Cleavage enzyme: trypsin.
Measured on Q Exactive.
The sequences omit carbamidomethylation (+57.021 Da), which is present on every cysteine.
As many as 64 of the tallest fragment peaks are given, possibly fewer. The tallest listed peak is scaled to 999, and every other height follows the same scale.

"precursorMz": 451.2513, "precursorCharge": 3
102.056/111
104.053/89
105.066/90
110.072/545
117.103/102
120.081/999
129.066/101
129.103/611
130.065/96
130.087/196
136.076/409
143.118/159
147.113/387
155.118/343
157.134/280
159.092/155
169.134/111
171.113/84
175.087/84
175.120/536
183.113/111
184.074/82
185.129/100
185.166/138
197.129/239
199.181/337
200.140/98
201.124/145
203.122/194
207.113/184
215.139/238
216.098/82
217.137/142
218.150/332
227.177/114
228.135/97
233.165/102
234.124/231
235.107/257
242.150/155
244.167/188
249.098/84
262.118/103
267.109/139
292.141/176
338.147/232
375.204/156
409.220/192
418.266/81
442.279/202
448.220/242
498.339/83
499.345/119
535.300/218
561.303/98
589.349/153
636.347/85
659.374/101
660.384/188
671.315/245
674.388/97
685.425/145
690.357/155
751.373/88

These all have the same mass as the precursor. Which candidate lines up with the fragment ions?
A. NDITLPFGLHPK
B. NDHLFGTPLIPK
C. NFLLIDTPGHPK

C, sequence NFLLIDTPGHPK. b and y ions matched: 2 for A, 3 for B and 7 for C.

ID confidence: 0.99
Labelled peaks:
110.072 immonium H
120.081 immonium F
129.103 y1-H2O
130.087 y1-NH3
147.113 y1
234.124 a2
244.167 y2
262.118 b2
292.141 int(PGH)
375.204 b3
535.300 y5
636.347 y6
751.373 y7